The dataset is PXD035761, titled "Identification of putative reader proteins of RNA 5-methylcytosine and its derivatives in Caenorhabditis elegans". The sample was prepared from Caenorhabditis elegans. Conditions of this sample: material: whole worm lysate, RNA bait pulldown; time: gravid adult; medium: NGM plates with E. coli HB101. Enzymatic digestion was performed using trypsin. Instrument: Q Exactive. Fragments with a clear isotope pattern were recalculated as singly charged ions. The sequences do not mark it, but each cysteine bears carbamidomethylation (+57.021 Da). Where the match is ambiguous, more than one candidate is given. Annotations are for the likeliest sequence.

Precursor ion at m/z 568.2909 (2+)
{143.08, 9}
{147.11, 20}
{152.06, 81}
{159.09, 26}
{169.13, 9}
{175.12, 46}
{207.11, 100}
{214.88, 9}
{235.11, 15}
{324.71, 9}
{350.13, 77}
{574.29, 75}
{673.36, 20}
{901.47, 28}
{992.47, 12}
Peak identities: 175.12 [y1], 574.29 [y5], 673.36 [y6], 901.47 [y8], 235.11 [b2], 350.13 [b3], 207.11 [a2]
Sequence: SFDLVAVNDR, 0.99
PTMs: none
Formula: C49H78N14O17
Calculated mass: 1134.5669 Da
Error: +0.3 ppm
Explained intensity: 67%
Bond coverage: 5 of 9
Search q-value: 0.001
Organism: Caenorhabditis elegans
Residues the ladder does not order: S1-F2, A6-D9